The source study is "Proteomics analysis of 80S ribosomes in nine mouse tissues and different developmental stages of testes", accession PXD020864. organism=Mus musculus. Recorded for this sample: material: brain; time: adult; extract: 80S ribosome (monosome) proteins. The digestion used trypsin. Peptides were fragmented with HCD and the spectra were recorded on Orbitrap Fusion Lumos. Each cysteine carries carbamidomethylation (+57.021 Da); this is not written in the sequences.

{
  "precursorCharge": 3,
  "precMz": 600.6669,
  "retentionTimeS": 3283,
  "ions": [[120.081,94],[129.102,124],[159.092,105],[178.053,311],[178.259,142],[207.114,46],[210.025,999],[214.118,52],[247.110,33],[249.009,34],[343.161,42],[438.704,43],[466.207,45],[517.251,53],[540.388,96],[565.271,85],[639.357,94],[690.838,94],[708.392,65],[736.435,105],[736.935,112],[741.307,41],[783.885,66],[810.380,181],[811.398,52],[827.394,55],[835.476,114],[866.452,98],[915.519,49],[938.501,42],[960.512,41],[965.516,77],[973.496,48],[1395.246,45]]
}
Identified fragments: 639.357 [y(7)], 835.476 [y(9)], 736.435 [y(15)^2+], 214.118 [b(2)], 866.452 [b(8)], 965.516 [b(9)], 129.102 [y(1)-H2O], 736.935 [y(15)^2+ isotope]
Peptide: [Carbamyl]-GLDPARVNVPVIGGHAGK, probability 0.35
Neutral mass: 1798.979 Da